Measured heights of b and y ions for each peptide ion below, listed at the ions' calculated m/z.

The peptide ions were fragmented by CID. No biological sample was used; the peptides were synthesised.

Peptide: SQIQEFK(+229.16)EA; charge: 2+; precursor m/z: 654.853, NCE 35
[216.098,16] = b2
[329.182,12] = b3
[457.241,7] = b4
[490.766,7] = y6++
[545.808,48] = b7++
[547.308,29] = y7++
[576.355,34] = y3
[586.283,19] = b5
[610.330,100] = b8++
[611.337,39] = y8++
[723.424,34] = y4
[733.352,11] = b6
[852.466,32] = y5
[980.525,31] = y6
[1090.609,6] = b7
[1093.609,13] = y7

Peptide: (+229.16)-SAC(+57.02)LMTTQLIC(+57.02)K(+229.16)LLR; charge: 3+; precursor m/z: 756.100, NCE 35
[288.203,12] = y2
[317.202,10] = b1
[379.776,4] = y4++
[388.239,8] = b2
[401.287,6] = y3
[459.791,5] = y5++
[516.333,11] = y6++
[548.270,32] = b3
[572.875,11] = y7++
[636.905,12] = y8++
[661.354,63] = b4
[687.429,20] = y9++
[737.952,18] = y10++
[758.545,5] = y4
[792.395,45] = b5
[803.473,13] = y11++
[860.015,17] = y12++
[893.442,24] = b6
[918.576,40] = y5
[933.506,37] = b12++
[940.030,33] = y13++
[975.549,49] = y14++
[990.048,59] = b13++
[994.490,10] = b7
[1031.660,35] = y6
[1046.590,100] = b14++
[1122.548,14] = b8
[1144.744,18] = y7
[1235.633,9] = b9
[1272.802,9] = y8
[1348.717,7] = b10
[1373.850,8] = y9
[1474.898,8] = y10
[1508.747,2] = b11
[1605.938,3] = y11

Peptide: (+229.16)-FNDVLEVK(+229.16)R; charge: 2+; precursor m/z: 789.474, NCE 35
[377.239,7] = b1
[486.824,16] = y6++
[491.282,8] = b2
[532.377,6] = y2
[544.337,2] = y7++
[601.359,3] = y8++
[606.308,100] = b3
[631.445,28] = y3
[702.419,22] = b8++
[705.377,11] = b4
[760.488,14] = y4
[818.461,8] = b5
[873.572,11] = y5
[947.504,23] = b6
[972.640,76] = y6
[1046.572,5] = b7
[1087.667,7] = y7
[1201.710,12] = y8
[1403.830,16] = b8

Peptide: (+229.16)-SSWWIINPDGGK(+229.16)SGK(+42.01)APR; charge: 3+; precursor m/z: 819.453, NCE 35
[272.172,1] = y2
[317.202,2] = b1
[343.209,2] = y3
[404.234,3] = b2
[507.816,1] = y7++
[513.314,1] = y4
[536.327,1] = y8++
[564.838,100] = y9++
[570.336,4] = y5
[590.314,8] = b3
[622.351,2] = y10++
[657.368,5] = y6
[670.878,22] = y11++
[727.899,9] = y12++
[776.393,22] = b4
[784.441,10] = y13++
[840.983,4] = y14++
[889.477,20] = b5
[900.496,4] = b12++
[934.023,13] = y15++
[944.012,2] = b13++
[972.523,5] = b14++
[1002.561,13] = b6
[1027.063,7] = y16++
[1057.575,7] = b15++
[1070.579,8] = y17++
[1071.647,2] = y8
[1093.094,4] = b16++
[1116.604,14] = b7
[1128.669,8] = y9
[1141.620,7] = b17++
[1213.657,1] = b8
[1243.696,2] = y10
[1328.684,19] = b9
[1340.748,8] = y11
[1454.791,3] = y12
[1567.875,1] = y13

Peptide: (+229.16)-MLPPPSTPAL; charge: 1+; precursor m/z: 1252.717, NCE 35
[361.211,1] = b1
[474.295,9] = b2
[571.348,3] = b3
[585.324,2] = y6
[682.377,13] = y7
[779.430,100] = y8
[852.485,6] = b6
[892.514,10] = y9
[953.533,25] = b7
[1121.623,17] = b9

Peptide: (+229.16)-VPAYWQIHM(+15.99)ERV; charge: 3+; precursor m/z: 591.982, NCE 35
[274.187,6] = y2
[329.239,12] = b1
[344.166,12] = y5++
[400.708,12] = y6++
[403.230,12] = y3
[497.328,24] = b3
[550.265,29] = y4
[557.777,12] = y8++
[612.840,24] = b8++
[660.392,100] = b4
[686.358,12] = b9++
[687.324,65] = y5
[723.353,24] = y11++
[750.879,12] = b10++
[800.408,41] = y6
[846.471,18] = b5
[928.467,12] = y7
[974.530,24] = b6
[1087.614,18] = b7

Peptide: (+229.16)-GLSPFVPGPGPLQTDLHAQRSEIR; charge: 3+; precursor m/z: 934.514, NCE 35
[287.192,7] = b1
[288.203,17] = y2
[394.722,1] = y6++
[400.276,17] = b2
[417.246,2] = y3
[430.241,3] = y7++
[487.308,30] = b3
[498.770,3] = y8++
[504.278,5] = y4
[555.312,100] = y9++
[584.361,2] = b4
[612.826,4] = y10++
[660.379,2] = y5
[663.350,3] = y11++
[727.379,4] = y12++
[731.429,42] = b5
[783.921,3] = y13++
[788.437,5] = y6
[830.497,80] = b6
[832.447,8] = y14++
[859.474,6] = y7
[860.958,6] = y15++
[909.484,20] = y16++
[927.550,2] = b7
[937.995,2] = y17++
[972.033,5] = b17++
[984.572,11] = b8
[986.522,52] = y18++
[996.533,3] = y8
[1007.552,4] = b18++
[1036.056,13] = y19++
[1071.581,5] = b19++
[1109.617,32] = y9
[1138.646,5] = b10
[1149.631,17] = b20++
[1158.116,95] = y21++
[1193.147,12] = b21++
[1201.632,50] = y22++
[1224.644,3] = y10
[1235.699,3] = b11
[1258.174,83] = y23++
[1314.211,17] = b23++
[1325.692,5] = y11
[1348.783,2] = b12
[1476.841,2] = b13
[1577.889,1] = b14
[1663.887,2] = y14
[1692.916,28] = b15
[1806.000,2] = b16
[1817.962,1] = y16
[1972.036,1] = y18

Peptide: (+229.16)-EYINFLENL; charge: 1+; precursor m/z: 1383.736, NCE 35
[522.276,19] = b2
[635.340,28] = y5
[749.383,45] = y6
[896.472,72] = b5
[1009.556,71] = b6
[1138.598,100] = b7
[1252.641,61] = b8

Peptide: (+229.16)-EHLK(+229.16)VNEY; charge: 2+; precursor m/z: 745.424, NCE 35
[359.213,16] = b1
[483.810,43] = b4++
[496.272,14] = b2
[533.345,34] = b5++
[566.322,8] = y7++
[590.366,33] = b6++
[609.356,13] = b3
[654.887,100] = b7++
[881.493,20] = y5
[966.614,2] = b4
[994.577,13] = y6
[1065.682,2] = b5
[1131.636,22] = y7

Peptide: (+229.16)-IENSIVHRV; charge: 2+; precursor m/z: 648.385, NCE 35
[274.187,8] = y2
[312.203,2] = y5++
[343.254,13] = b1
[411.246,9] = y3
[472.297,32] = b2
[477.262,2] = y8++
[510.315,10] = y4
[511.795,15] = b7++
[586.340,16] = b3
[589.846,100] = b8++
[623.399,7] = y5
[673.372,10] = b4
[710.431,8] = y6
[786.456,28] = b5
[824.474,33] = y7
[885.524,48] = b6
[953.516,35] = y8
[1022.583,14] = b7

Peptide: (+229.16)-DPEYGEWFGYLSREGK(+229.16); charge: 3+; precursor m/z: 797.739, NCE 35
[345.197,17] = b1
[376.276,2] = y1
[433.297,5] = y2
[562.340,4] = y3
[569.825,2] = y8++
[571.292,6] = b3
[643.359,2] = y9++
[718.441,1] = y4
[734.356,4] = b4
[736.398,20] = y10++
[805.473,2] = y5
[829.430,6] = y12++
[910.962,19] = y13++
[915.438,3] = b13++
[918.557,2] = y6
[920.420,12] = b6
[975.483,2] = y14++
[979.960,4] = b14++
[1008.470,1] = b15++
[1024.010,100] = y15++
[1081.620,6] = y7
[1106.499,3] = b7
[1138.642,3] = y8
[1253.568,1] = b8
[1285.710,1] = y9
[1310.589,2] = b9
[1473.652,1] = b10

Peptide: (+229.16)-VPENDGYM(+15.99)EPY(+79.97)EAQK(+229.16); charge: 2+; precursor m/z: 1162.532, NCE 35
[329.239,11] = b1
[376.276,15] = y1
[504.334,7] = y2
[555.334,8] = b3
[575.371,15] = y3
[660.791,1] = y8++
[669.377,6] = b4
[704.414,7] = y4
[770.833,3] = y10++
[784.404,100] = b5
[828.347,3] = y11++
[841.425,6] = b6
[885.368,5] = y12++
[947.444,5] = y5
[949.889,7] = y13++
[998.416,65] = y14++
[1004.489,15] = b7
[1044.496,75] = y6
[1151.524,5] = b8
[1280.567,31] = b9
[1320.574,10] = y8
[1483.638,4] = y9
[1540.659,75] = y10
[1620.649,2] = b11
[1655.686,5] = y11
[1749.692,5] = b12
[1769.729,7] = y12
[1820.729,2] = b13
[1898.772,6] = y13
[1948.787,8] = b14
[1995.824,36] = y14

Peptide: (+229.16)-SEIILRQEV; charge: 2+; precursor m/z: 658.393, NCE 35
[317.202,13] = b1
[375.187,2] = y3
[446.245,24] = b2
[471.303,30] = b6++
[500.295,45] = y8++
[531.289,13] = y4
[535.332,20] = b7++
[559.329,36] = b3
[599.853,100] = b8++
[644.373,15] = y5
[672.413,36] = b4
[757.457,12] = y6
[785.497,25] = b5
[870.541,21] = y7
[941.598,5] = b6
[999.583,47] = y8
[1069.657,8] = b7